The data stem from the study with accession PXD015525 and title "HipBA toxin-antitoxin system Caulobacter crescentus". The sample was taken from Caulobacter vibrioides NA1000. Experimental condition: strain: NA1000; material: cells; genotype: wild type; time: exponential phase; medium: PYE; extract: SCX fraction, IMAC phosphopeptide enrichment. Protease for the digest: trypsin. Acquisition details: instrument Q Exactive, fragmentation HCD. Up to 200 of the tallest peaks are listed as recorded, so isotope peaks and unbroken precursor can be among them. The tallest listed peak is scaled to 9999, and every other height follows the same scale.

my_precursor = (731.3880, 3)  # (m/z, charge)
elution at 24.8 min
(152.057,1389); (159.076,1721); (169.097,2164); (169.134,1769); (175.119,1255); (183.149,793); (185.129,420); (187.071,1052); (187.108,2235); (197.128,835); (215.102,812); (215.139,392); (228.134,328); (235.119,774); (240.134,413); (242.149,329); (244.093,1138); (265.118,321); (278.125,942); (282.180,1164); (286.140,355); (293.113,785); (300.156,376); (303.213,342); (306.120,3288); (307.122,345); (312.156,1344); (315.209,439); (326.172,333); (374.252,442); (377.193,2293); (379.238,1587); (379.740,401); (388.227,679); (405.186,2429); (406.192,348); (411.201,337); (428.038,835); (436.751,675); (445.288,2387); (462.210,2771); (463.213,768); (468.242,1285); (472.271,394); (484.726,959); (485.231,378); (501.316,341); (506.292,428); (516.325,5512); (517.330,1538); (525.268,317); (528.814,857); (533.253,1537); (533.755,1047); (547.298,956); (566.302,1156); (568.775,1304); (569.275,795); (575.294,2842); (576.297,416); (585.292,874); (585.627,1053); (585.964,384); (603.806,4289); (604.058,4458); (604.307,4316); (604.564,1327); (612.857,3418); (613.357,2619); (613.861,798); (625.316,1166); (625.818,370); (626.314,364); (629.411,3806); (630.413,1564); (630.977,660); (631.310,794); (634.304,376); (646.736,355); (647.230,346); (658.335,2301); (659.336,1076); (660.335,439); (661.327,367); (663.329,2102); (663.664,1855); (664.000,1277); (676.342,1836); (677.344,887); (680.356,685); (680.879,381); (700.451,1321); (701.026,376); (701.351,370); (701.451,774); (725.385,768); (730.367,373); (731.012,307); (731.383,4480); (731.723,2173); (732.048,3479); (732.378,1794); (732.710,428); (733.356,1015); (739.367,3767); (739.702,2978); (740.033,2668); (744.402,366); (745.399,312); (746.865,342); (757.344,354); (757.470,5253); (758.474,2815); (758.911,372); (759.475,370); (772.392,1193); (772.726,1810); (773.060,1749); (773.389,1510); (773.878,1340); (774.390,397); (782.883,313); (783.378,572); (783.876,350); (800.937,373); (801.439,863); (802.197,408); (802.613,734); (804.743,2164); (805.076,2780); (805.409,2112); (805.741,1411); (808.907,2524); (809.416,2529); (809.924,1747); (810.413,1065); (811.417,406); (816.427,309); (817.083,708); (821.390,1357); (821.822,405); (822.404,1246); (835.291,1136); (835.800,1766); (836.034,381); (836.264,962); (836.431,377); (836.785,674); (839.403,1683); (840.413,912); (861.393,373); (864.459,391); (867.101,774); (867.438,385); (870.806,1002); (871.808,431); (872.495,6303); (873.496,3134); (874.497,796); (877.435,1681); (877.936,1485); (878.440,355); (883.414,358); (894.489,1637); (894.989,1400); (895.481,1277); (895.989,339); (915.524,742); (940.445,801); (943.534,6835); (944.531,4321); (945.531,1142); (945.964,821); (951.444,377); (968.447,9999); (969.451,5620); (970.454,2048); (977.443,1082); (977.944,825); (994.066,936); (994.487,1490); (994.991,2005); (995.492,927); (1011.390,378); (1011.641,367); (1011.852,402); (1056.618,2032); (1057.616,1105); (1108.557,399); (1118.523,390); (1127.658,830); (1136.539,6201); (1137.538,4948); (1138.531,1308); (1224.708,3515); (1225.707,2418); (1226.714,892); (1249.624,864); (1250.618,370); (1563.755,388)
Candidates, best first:
1. [-17.0265]-QGHVGLTYEPALADGALAAARK, 99%
Molecular formula: C97H154N28O30; Theoretical neutral mass: 2191.1386 Da; Intensity explained: 58%; Bonds covered: 18 of 21; From protein: Carboxypeptidase G2 (CCNA_01677, A0A0H3C8N3); Order not fixed by the main ion series: Q1-H3, R21-K22
Interpreted peaks: 159.076 int AD-CO, 169.097 int PA, 185.129 int AL, 187.071 int AD, 197.128 int LT-H2O, 215.139 int LT, 242.149 int GAL, 244.093 int ADG, 265.118 int TY, 278.125 a3, 282.180 int PAL, 293.113 int YE, 300.156 int LAD, 303.213 y2, 306.120 b3, 307.122 b3 isotope, 315.209 y6 2+, 374.252 y3, 377.193 a4, 379.238 y8 2+, 379.740 y8 2+ isotope, 405.186 b4, 406.192 b4 isotope, 411.201 b8-H2O 2+, 436.751 y9 2+, 445.288 y4, 462.210 b5, 463.213 b5 isotope, 468.242 int PALAD, 472.271 y10 2+, 484.726 b9 2+, 485.231 b9 2+ isotope, 516.325 y5, 517.330 y5 isotope, 525.268 int PALADG, 528.814 y11 2+, 533.253 b10 2+, 533.755 b10 2+ isotope, 547.298 a6, 568.775 b11 2+, 569.275 b11 2+ isotope, 575.294 b6, 576.297 b6 isotope, 612.857 y13 2+, 613.357 y13 2+ isotope, 613.861 y13 2+ 2nd isotope, 625.316 b12 2+, 625.818 b12 2+ isotope, 626.314 b12 2+ 2nd isotope, 629.411 y6, 630.413 y6 isotope, 658.335 b7-H2O, 659.336 b7-H2O isotope, 660.335 b7-H2O 2nd isotope, 676.342 b7, 677.344 b7 isotope, 700.451 y7, 701.451 y7 isotope, 725.385 precursor-H2O 3+, 731.383 precursor 3+, 731.723 precursor 3+ isotope, 746.865 b15 2+, 757.470 y8, 758.474 y8 isotope, 758.911 y15 2+, 759.475 y8 2nd isotope, 821.390 b8-H2O, 839.403 b8, 840.413 b8 isotope, 872.495 y9, 873.496 y9 isotope, 874.497 y9 2nd isotope, 894.489 y18 2+, 894.989 y18 2+ isotope, 943.534 y10, 944.531 y10 isotope, 945.531 y10 2nd isotope, 968.447 b9, 969.451 b9 isotope, 970.454 b9 2nd isotope, 1056.618 y11, 1057.616 y11 isotope, 1118.523 b11-H2O, 1127.658 y12, 1136.539 b11, 1137.538 b11 isotope, 1224.708 y13, 1225.707 y13 isotope, 1226.714 y13 2nd isotope, 1249.624 b12, 1250.618 b12 isotope, 1563.755 b16